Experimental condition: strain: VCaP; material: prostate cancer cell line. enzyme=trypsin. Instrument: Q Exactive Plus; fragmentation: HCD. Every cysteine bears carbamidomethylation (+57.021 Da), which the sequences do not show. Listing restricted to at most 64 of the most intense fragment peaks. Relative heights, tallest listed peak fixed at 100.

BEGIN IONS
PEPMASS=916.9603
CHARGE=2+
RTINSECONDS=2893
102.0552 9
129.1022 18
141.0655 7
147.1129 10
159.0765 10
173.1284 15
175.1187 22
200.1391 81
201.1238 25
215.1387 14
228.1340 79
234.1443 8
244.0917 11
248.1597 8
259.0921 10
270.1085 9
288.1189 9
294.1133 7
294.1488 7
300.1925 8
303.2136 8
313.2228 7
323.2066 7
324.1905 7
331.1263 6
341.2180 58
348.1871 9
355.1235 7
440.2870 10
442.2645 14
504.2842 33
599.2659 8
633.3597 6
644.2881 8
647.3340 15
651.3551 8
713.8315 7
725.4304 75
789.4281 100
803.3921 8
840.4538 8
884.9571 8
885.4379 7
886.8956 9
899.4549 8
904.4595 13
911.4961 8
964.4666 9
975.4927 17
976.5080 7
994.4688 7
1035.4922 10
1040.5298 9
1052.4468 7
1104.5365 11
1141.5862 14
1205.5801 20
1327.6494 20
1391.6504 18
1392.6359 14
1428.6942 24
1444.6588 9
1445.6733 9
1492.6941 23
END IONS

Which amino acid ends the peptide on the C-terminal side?
The residue is arginine (R).

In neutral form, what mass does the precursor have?
Evaluating 2 × (m/z − 1.00728) gives 1831.906 Da.

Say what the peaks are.
y6: 789.4281
a2: 200.1391
b2: 228.1340
y6-CH4SO: 725.4304
b3: 341.2180
y13-CH4SO: 1428.6942
y13: 1492.6941
y1: 175.1187
y10: 1205.5801
y12-CH4SO: 1327.6494
y12: 1391.6504
y8: 975.4927
y10-CH4SO: 1141.5862
b4: 442.2645
internal-LT: 215.1387
y7: 904.4595
y9: 1104.5365
internal-TG: 159.0765
internal-TGE: 288.1189
imm(E): 102.0552
internal-TGE-H2O: 270.1085
y9-CH4SO: 1040.5298
y2: 303.2136
y8-CH4SO: 911.4961
y7-CH4SO: 840.4538
prec-CH4SO++: 884.9571
y14++: 803.3921
a3: 313.2228
b3-NH3: 324.1905
b3-H2O: 323.2066
internal-TG-H2O: 141.0655

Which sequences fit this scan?
#1 NLLTGETEADPEM(ox)IKR: 99%

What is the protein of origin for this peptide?
Putative lipid scramblase CLPTM1 (CLPTM1, O96005), residues 210 to 225.